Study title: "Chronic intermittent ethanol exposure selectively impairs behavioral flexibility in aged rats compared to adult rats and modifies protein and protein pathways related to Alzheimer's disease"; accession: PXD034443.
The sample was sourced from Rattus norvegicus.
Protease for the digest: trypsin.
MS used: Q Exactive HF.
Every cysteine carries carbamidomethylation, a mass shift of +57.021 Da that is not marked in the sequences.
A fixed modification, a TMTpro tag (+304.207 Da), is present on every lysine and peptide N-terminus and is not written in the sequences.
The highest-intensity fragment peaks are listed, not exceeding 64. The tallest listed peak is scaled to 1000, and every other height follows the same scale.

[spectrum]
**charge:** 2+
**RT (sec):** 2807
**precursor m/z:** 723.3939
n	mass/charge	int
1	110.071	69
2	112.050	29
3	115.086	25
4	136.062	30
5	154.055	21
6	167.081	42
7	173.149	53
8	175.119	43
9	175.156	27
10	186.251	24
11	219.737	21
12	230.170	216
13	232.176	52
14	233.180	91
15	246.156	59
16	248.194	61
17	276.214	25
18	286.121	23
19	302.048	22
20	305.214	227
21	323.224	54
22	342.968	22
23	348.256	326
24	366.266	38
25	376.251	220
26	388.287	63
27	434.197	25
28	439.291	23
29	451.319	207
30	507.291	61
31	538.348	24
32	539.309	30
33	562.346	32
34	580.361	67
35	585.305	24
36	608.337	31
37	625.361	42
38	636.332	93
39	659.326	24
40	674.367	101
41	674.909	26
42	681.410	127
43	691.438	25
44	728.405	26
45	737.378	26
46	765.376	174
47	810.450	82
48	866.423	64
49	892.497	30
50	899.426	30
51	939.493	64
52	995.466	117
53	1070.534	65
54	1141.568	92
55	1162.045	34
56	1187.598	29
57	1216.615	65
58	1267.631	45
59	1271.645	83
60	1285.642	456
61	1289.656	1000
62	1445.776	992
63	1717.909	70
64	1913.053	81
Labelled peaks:
m/z 305.21: tag ion
m/z 348.26: a1
m/z 376.25: b1
m/z 451.32: y1
m/z 507.29: b2
m/z 562.35: y2-18
m/z 580.36: y2
m/z 608.34: a3
m/z 636.33: b3
m/z 681.41: y3
m/z 737.38: a4
m/z 765.38: b4
m/z 810.45: y4
m/z 866.42: b5
m/z 939.49: y5
m/z 995.47: b6
m/z 1070.53: y6
m/z 1445.78: precursor
Rank 1: AMEETEK (high, 99%)
Modifications: only the fixed ones
Formula: C49[13C]14H106N10[15N]4O21S
Intensity explained: 46%
Cleavages seen: 6 of 6
From protein: CACN subunit beta associated regulatory protein (Cbarp, F1MAS1)
Residues: 79-85
Taxon: Rattus norvegicus